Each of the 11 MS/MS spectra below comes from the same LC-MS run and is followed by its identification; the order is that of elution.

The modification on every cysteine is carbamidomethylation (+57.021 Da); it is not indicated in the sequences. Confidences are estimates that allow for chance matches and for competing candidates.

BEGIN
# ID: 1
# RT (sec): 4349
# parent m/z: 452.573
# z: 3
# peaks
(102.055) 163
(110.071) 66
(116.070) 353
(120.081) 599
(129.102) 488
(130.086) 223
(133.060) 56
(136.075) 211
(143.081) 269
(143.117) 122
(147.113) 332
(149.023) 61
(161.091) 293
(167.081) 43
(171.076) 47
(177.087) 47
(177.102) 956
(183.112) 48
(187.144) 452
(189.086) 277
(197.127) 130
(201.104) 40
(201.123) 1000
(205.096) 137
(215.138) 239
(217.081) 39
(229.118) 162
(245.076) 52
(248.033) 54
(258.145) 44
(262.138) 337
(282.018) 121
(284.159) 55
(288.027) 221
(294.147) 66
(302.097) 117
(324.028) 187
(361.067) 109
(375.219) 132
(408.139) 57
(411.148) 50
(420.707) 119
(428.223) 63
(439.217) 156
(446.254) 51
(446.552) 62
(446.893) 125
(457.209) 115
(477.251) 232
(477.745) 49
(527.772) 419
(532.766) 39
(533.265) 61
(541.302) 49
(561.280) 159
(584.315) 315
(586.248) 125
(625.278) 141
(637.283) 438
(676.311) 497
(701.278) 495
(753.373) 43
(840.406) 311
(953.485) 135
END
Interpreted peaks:
147.113,y1 +K
439.217,y3 +YE
625.278,y5 +AD
753.373,y6 +K
840.406,y7 +S
420.707,y7^2+
953.485,y8 +L
477.251,y8^2+
527.772,y9^2+ +T
584.315,y10^2+ +L
189.086,b2 +ST
129.102,y1-H2O
130.086,y1-NH3
258.145,y2-H2O
171.076,b2-H2O
284.159,b3-H2O
161.091,a2
446.893,precursor-NH3^3+
408.139,int(DYE)
102.055,imm. E
136.075,imm. Y
Interpretation: STLTLSKADYEK (prob. 0.99)

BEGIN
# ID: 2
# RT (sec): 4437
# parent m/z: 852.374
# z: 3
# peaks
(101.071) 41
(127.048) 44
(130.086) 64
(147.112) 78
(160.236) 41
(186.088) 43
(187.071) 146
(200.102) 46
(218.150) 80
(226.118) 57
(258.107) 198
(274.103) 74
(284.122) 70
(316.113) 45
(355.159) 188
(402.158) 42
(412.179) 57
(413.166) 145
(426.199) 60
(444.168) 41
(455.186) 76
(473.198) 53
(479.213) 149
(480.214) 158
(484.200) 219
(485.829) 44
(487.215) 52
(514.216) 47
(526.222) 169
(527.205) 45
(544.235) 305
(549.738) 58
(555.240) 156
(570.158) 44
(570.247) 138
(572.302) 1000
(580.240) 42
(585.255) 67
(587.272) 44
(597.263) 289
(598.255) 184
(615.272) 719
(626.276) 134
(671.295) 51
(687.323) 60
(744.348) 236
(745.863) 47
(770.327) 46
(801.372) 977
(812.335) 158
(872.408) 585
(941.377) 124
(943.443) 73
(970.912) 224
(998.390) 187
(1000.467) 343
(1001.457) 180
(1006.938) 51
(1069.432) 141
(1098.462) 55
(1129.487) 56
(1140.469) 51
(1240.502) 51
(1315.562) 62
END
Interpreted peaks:
147.112,y1 +K
218.150,y2 +A
572.302,y5 +PQE
687.323,y6 +D
744.348,y7 +G
801.372,y8 +G
872.408,y9 +A
943.443,y10 +A
1000.467,y11 +G
1315.562,y14 +GEE
970.912,y21^2+
274.103,b3 +SGE
402.158,b4 +Q
473.198,b5 +A
544.235,b6 +A
615.272,b7 +A
1098.462,b12
130.086,y1-NH3
127.048,b2-H2O
455.186,b5-H2O
526.222,b6-H2O
527.205,b6-NH3
597.263,b7-H2O
587.272,a7
186.088,int(AGG)
187.071,int(GE)
200.102,int(QA)
226.118,int(PQ)
258.107,int(EQ)
284.122,int(PGE)
316.113,int(GEE)
355.159,int(PQE)
413.166,int(PGEE)
426.199,int(PQEA)
484.200,int(PGEEA)
555.240,int(PGEEAA)
101.071,imm. Q
Interpretation: SGEQAAAPGEEAAAGEEGAAGGDPQEAK (prob. 0.99)
Organism: Homo sapiens

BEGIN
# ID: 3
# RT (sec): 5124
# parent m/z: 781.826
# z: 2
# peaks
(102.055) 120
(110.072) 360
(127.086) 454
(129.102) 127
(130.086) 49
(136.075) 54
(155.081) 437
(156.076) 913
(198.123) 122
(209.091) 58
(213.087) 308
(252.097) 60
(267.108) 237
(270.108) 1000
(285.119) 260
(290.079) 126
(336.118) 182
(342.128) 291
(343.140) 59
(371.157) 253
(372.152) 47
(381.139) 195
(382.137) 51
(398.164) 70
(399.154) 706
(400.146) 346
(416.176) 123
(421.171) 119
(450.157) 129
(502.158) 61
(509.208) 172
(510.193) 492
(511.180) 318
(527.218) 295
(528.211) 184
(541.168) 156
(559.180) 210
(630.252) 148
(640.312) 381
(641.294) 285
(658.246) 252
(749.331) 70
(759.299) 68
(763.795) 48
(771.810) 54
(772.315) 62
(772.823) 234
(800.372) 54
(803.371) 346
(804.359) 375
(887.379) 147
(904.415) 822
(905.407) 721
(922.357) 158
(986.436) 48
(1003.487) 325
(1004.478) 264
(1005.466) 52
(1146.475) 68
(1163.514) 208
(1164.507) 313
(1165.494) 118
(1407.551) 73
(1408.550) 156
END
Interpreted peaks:
156.076,y1 +H
285.119,y2 +E
400.146,y3 +N(deam)
528.211,y4 +Q
641.294,y5 +I
804.359,y6 +Y
905.407,y7 +T
1004.478,y8 +V
1164.507,y9 +C
1408.550,y11 +DE
155.081,b2 +GP
270.108,b3 +D
399.154,b4 +E
559.180,b5 +C
658.246,b6 +V
759.299,b7 +T
922.357,b8 +Y
1163.514,b10 +IQ
1407.551,b12 +N(deam)E
267.108,y2-H2O
382.137,y3-H2O
510.193,y4-H2O
511.180,y4-NH3
887.379,y7-H2O
252.097,b3-H2O
381.139,b4-H2O
541.168,b5-H2O
1146.475,b10-NH3
127.086,a2
371.157,a4
630.252,a6
772.823,precursor-H2O^2+
213.087,int(PD)
290.079,int(EC)
342.128,int(PDE)
502.158,int(PDEC)
102.055,imm. E
110.072,imm. H
136.075,imm. Y
Interpretation: GPDECVTYIQN(deam)EH (prob. 0.98)
Organism: Homo sapiens

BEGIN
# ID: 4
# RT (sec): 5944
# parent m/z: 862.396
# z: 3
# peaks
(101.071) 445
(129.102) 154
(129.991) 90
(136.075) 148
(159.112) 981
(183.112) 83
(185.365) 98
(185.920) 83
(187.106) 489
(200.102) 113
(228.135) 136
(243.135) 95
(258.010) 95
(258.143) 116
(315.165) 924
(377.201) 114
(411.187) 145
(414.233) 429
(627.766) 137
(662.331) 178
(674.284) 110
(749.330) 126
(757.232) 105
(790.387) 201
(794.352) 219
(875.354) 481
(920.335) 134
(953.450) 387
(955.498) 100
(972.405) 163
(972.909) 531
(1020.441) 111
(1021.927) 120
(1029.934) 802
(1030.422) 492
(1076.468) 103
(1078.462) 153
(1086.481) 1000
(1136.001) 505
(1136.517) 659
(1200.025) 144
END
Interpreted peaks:
377.201,y3 +TEK
662.331,y6 +GEV
790.387,y7 +Q
953.450,y8 +Y
627.766,y11^2+ +DDA
972.405,y17^2+
1029.934,y18^2+ +D
1086.481,y19^2+ +I
1136.001,y20^2+ +V
1200.025,y21^2+ +Q
187.106,b2 +SV
315.165,b3 +Q
414.233,b4 +V
129.102,y1-H2O
258.143,y2-H2O
159.112,a2
228.135,int(VQ)
101.071,imm. Q
136.075,imm. Y
Interpretation: SVQVIDSTRCNADDAYQGEVTEK (prob. 0.90)
Organism: Homo sapiens

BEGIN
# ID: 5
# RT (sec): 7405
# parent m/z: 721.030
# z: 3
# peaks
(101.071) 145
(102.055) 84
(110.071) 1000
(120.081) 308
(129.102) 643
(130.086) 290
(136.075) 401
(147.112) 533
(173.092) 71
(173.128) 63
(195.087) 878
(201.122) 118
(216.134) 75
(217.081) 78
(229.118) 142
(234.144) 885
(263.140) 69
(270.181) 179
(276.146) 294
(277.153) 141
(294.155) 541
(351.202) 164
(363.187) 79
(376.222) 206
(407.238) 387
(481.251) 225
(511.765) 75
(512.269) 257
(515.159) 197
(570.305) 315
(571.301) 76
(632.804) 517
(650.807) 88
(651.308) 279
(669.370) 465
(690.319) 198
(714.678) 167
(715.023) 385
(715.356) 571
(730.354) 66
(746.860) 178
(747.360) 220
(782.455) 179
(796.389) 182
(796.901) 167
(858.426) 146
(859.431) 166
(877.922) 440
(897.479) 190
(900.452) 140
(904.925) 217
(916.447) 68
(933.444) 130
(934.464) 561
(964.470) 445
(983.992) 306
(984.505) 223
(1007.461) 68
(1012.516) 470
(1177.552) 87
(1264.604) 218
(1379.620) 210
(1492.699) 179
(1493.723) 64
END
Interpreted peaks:
147.112,y1 +K
234.144,y2 +S
363.187,y3 +E
481.251,y8^2+
1264.604,y11 +STD
632.804,y11^2+
1379.620,y12 +D
690.319,y12^2+
1492.699,y13 +I
746.860,y13^2+
796.389,y14^2+ +V
877.922,y15^2+ +Y
934.464,y16^2+ +I
983.992,y17^2+ +V
1012.516,y18^2+ +G
195.087,b2 +HG
294.155,b3 +V
407.238,b4 +I
570.305,b5 +Y
669.370,b6 +V
782.455,b7 +I
897.479,b8 +D
984.505,b9 +S
964.470,b17^2+
129.102,y1-H2O
130.086,y1-NH3
216.134,y2-H2O
173.092,y3-H2O^2+
276.146,b3-H2O
715.023,precursor-H2O^3+
715.356,precursor-NH3^3+
201.122,int(ID-CO)
217.081,int(TD)
229.118,int(ID)
263.140,int(YV)
270.181,int(GVI)
277.153,int(IY)
376.222,int(VIY)
102.055,imm. E
110.071,imm. H
136.075,imm. Y
747.360,y13^2+ isotope
Interpretation: HGVIYVIDSTDEERLAESK (prob. 0.99)
Organism: Homo sapiens

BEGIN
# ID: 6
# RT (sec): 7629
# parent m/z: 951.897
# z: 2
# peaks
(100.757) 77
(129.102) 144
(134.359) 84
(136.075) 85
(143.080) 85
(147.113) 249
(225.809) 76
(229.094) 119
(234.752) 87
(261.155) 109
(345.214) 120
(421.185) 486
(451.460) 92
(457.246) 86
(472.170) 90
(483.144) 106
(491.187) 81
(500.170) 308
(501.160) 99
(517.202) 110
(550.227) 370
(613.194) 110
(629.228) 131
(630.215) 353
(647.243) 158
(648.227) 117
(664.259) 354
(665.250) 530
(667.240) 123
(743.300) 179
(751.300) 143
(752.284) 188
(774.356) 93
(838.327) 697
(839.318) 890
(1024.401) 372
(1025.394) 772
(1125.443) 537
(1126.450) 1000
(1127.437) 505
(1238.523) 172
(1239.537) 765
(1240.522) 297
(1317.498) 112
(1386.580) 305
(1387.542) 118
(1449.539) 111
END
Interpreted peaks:
147.113,y1 +K
261.155,y2 +N
421.185,y3 +C
550.227,y4 +E
665.250,y5 +N(deam)
752.284,y6 +S
839.318,y7 +S
1025.394,y8 +W
1126.450,y9 +T
1239.537,y10 +L
1386.580,y11 +F
517.202,b5
664.259,b6 +F
1238.523,b11
129.102,y1-H2O
648.227,y5-NH3
500.170,b5-NH3
647.243,b6-NH3
229.094,int(NN)
Interpretation: SSNNNFLTWSSN(deam)ECNK (prob. 0.95)
Organism: Homo sapiens

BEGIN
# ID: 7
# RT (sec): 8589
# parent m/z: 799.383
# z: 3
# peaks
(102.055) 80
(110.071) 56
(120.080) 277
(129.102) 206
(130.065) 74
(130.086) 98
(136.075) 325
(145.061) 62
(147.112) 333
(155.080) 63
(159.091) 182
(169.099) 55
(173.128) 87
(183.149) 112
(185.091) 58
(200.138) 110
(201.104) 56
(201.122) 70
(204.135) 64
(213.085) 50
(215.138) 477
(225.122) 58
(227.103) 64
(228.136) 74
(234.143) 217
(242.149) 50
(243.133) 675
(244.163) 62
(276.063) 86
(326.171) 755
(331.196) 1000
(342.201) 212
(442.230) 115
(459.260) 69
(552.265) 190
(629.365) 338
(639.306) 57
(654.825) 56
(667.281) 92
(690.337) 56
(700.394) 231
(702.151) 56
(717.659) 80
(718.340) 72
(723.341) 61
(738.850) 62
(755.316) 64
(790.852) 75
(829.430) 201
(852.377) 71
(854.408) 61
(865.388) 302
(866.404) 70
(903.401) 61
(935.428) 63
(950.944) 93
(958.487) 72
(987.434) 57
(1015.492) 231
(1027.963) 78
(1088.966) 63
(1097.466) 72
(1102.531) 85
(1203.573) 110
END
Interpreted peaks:
147.112,y1 +K
234.143,y2 +S
331.196,y3 +P
459.260,y4 +Q
629.365,y6 +GL
700.394,y7 +A
829.430,y8 +E
958.487,y9 +E
1015.492,y10 +G
1102.531,y11 +S
1203.573,y12 +T
865.388,y17^2+
1027.963,y20^2+ +PLD
243.133,b2 +EL
342.201,b3 +V
129.102,y1-H2O
130.086,y1-NH3
442.230,y4-NH3
225.122,b2-H2O
102.055,a1
215.138,a2
145.061,int(SG)
185.091,int(PS)
213.085,int(DP)
227.103,int(PE)
242.149,int(LQ)
326.171,int(PLD)
552.265,int(PLDPE)
Interpretation: ELVPLDPEN(deam)GQTSGEEAGLQPSK (prob. 0.90) or ELVPLDPENGQ(deam)TSGEEAGLQPSK (prob. 0.10)
The site of the modification is ambiguous.
Organism: Homo sapiens

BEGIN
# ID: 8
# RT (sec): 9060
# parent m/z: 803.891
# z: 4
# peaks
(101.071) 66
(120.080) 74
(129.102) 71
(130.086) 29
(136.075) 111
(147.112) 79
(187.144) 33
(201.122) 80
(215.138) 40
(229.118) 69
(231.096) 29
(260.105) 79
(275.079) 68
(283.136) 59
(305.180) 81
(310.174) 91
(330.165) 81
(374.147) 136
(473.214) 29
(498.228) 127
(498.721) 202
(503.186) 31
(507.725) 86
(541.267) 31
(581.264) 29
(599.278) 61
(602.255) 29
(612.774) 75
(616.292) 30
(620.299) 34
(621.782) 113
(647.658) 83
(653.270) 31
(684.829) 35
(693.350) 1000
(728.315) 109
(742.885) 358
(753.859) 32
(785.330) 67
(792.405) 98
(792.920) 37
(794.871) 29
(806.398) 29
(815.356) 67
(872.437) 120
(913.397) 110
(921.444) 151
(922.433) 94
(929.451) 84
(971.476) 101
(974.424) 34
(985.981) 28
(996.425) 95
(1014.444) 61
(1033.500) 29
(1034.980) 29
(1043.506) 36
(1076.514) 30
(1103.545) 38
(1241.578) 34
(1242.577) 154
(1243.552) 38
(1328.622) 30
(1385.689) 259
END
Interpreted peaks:
147.112,y1 +K
310.174,y2 +Y
1103.545,y9
1385.689,y12 +PGQ
693.350,y12^2+
742.885,y13^2+ +V
792.405,y14^2+ +V
872.437,y15^2+ +C
929.451,y16^2+ +N
985.981,y17^2+ +L
1043.506,y18^2+ +D
498.228,b5
599.278,b6 +T
728.315,b7 +E
785.330,b8 +G
913.397,b9 +Q
1014.444,b10 +T
507.725,b10^2+
621.782,b12^2+ +LD
815.356,b15^2+ +LNC
129.102,y1-H2O
130.086,y1-NH3
684.829,y12-NH3^2+
1034.980,y18-NH3^2+
581.264,b6-H2O
996.425,b10-H2O
498.721,b10-H2O^2+
612.774,b12-H2O^2+
187.144,int(TL-CO)
201.122,int(VT)
215.138,int(TL)
229.118,int(LD)
231.096,int(TE)
260.105,int(CV)
275.079,int(NC)
283.136,int(PGQ)
330.165,int(VTE)
374.147,int(NCV)
473.214,int(NCVV)
503.186,int(DLNC)
101.071,imm. Q
136.075,imm. Y
Interpretation: SSSHVTEGQTLDLNCVVPGQAHAQVTWYK (prob. 0.99)
Organism: Homo sapiens

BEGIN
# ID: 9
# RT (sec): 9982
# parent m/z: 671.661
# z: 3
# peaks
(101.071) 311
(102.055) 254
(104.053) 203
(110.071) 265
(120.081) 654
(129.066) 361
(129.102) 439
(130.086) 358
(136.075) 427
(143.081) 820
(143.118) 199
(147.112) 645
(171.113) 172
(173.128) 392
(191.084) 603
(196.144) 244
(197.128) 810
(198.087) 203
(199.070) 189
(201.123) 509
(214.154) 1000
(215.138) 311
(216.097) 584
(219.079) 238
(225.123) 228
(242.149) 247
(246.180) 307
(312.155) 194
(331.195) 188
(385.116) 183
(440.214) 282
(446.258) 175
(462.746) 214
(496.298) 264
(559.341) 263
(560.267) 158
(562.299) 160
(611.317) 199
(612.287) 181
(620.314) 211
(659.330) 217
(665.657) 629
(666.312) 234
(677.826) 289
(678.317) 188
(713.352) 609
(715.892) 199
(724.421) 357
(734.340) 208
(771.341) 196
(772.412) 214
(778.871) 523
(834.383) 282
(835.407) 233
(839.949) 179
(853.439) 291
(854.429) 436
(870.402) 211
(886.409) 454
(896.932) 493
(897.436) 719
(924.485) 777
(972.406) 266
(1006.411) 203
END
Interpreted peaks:
496.298,y4
611.317,y5 +D
724.421,y6 +L
853.439,y7 +E
924.485,y8 +A
462.746,y8^2+
620.314,y11^2+ +DTV
677.826,y12^2+ +D
713.352,y13^2+ +A
778.871,y14^2+ +M
886.409,y16^2+ +SQ
242.149,b2 +QI
659.330,b6
834.383,y15-NH3^2+
225.123,b2-NH3
312.155,b3-NH3
440.214,b4-NH3
972.406,b9-H2O
896.932,b16-H2O^2+
101.071,a1
214.154,a2
665.657,precursor-H2O^3+
102.055,imm. E
104.053,imm. M
110.071,imm. H
897.436,b16-H2O^2+ isotope
Interpretation: QISQMADDTVAELDRHLA (prob. 0.99)
Organism: Homo sapiens

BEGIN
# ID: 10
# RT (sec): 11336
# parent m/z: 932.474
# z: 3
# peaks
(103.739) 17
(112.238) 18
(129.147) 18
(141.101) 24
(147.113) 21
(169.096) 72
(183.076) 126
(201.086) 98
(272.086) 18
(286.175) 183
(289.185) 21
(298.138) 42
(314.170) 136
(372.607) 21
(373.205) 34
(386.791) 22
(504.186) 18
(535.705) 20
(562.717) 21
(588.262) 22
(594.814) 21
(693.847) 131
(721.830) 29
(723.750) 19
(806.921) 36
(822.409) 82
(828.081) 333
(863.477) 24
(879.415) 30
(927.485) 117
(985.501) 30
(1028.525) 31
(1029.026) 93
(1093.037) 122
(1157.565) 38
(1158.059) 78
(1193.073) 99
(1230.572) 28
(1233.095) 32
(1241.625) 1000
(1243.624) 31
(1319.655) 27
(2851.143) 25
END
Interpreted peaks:
1230.572,y12
693.847,y13^2+ +R
806.921,y15^2+ +LI
863.477,y16^2+ +L
927.485,y17^2+ +Q
1028.525,y19^2+ +SD
1093.037,y20^2+ +E
1157.565,y21^2+ +E
1193.073,y22^2+ +A
1241.625,y23^2+ +P
828.081,y23^3+
201.086,b2 +(ac)-SA
314.170,b3 +I
1233.095,y23-NH3^2+
183.076,b2-H2O
286.175,a3
141.101,int(PA-CO)
169.096,int(PA)
298.138,int(PAE)
1158.059,y21^2+ isotope
Interpretation: (ac)-SAIPAEESDQLLIRPLGAGQEVGRSC (prob. 0.90)
Organism: Homo sapiens

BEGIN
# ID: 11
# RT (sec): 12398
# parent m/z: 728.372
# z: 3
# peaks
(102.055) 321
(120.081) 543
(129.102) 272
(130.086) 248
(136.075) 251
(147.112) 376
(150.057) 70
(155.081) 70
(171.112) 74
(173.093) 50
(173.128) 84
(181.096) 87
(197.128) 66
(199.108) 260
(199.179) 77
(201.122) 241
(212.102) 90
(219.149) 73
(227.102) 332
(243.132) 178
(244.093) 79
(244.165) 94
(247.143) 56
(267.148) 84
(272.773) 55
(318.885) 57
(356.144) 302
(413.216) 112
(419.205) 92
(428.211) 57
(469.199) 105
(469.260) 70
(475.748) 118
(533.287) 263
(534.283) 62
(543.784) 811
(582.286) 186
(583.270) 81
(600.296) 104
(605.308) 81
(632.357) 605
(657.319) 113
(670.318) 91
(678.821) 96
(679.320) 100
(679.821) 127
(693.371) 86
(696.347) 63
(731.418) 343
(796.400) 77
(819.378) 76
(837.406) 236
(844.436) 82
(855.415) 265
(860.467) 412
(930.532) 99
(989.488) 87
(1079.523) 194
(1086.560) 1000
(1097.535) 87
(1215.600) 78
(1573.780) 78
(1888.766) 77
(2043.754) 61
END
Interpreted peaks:
150.057,y1 +M
533.287,y4 +NRL
267.148,y4^2+
632.357,y5 +V
731.418,y6 +V
860.467,y7 +E
1086.560,y9 +PE
543.784,y9^2+
1215.600,y10 +E
212.102,b2 +NP
600.296,b6
657.319,b7 +G
855.415,b9 +PT
1097.535,b11 +LE
469.199,b5-H2O
582.286,b6-H2O
583.270,b6-NH3
837.406,b9-H2O
1079.523,b11-H2O
155.081,int(GP)
171.112,int(LG)
173.128,int(SL-CO)
181.096,int(PT-H2O)
199.108,int(PT)
201.122,int(SL)
227.102,int(EP)
243.132,int(LE)
356.144,int(EPE)
102.055,imm. E
Interpretation: NPSTSLGPTLEPEEVVNRLM (prob. 0.99)
Organism: Homo sapiens

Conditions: Species sampled: Homo sapiens. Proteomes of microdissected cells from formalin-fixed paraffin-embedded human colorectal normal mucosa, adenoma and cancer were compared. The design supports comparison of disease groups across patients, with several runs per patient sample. Conditions of this sample: material: colorectal tissue, microdissected cells (FFPE); clinical group: normal mucosa. The peptide ions were fragmented by HCD.